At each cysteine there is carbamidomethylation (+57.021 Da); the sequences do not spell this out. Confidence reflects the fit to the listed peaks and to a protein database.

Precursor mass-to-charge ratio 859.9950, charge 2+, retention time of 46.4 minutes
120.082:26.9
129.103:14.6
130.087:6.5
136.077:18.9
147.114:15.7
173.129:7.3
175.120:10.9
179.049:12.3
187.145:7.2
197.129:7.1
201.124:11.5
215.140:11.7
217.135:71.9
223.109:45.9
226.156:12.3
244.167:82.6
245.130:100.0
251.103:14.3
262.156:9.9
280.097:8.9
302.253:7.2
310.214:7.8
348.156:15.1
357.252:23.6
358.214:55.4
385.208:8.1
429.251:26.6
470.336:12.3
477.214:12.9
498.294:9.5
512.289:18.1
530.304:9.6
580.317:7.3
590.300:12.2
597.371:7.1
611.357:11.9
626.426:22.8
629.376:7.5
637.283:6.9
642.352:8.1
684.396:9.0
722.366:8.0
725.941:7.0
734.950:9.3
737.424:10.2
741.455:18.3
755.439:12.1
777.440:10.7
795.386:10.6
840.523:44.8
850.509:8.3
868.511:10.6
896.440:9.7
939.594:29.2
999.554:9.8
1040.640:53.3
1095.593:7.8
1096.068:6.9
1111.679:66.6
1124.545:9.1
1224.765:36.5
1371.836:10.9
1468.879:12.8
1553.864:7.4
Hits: {"SYPFLATVVDGVLLPK": 0.99}
Modified residues: none; Formula: C83H131N17O22; Theoretical neutral mass: 1717.9655 Da; Precursor mass error: +5.8 ppm; Matched intensity: 75%; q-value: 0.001; Protein match: Carboxylic ester hydrolase (LOC100050685, A0A9L0SFT5); Stretches of unproven order: S1-Y2, G11-V12
Ion assignments:
120.082:26.9 Imm-F
129.103:14.6 y1-H2O+
130.087:6.5 y1-NH3+
136.077:18.9 Imm-Y
147.114:15.7 y1+
173.129:7.3 int TV-CO
175.120:10.9 n/a
179.049:12.3 n/a
187.145:7.2 n/a
197.129:7.1 n/a
201.124:11.5 int TV
215.140:11.7 n/a
217.135:71.9 int PF-CO
223.109:45.9 a2+
226.156:12.3 y2-H2O+
244.167:82.6 y2+
245.130:100.0 int PF
251.103:14.3 b2+
262.156:9.9 n/a
280.097:8.9 n/a
302.253:7.2 n/a
310.214:7.8 n/a
348.156:15.1 b3+
357.252:23.6 y3+
358.214:55.4 int PFL
385.208:8.1 int DGVL
429.251:26.6 int PFLA
470.336:12.3 y4+
477.214:12.9 b4-H2O+
498.294:9.5 n/a
512.289:18.1 n/a
530.304:9.6 n/a
580.317:7.3 n/a
590.300:12.2 b5-H2O+
597.371:7.1 n/a
611.357:11.9 n/a
626.426:22.8 y6+
629.376:7.5 n/a
637.283:6.9 n/a
642.352:8.1 n/a
684.396:9.0 n/a
722.366:8.0 n/a
725.941:7.0 y14-H2O++
734.950:9.3 y14++
737.424:10.2 n/a
741.455:18.3 y7+
755.439:12.1 n/a
777.440:10.7 n/a
795.386:10.6 n/a
840.523:44.8 y8+
850.509:8.3 n/a
868.511:10.6 n/a
896.440:9.7 n/a
939.594:29.2 y9+
999.554:9.8 n/a
1040.640:53.3 y10+
1095.593:7.8 n/a
1096.068:6.9 n/a
1111.679:66.6 y11+
1124.545:9.1 n/a
1224.765:36.5 y12+
1371.836:10.9 y13+
1468.879:12.8 y14+
1553.864:7.4 n/a

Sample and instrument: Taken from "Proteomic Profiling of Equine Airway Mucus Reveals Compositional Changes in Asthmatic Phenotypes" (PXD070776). The origin of the sample is Equus caballus. Experimental condition: material: airway mucus from bronchoalveolar lavage fluid; extract: Alcian Blue precipitated mucus pellet, FASP tryptic digest. The peptides come from proteins digested with trypsin. Peptides were fragmented with HCD and the spectra were recorded on Q Exactive HF.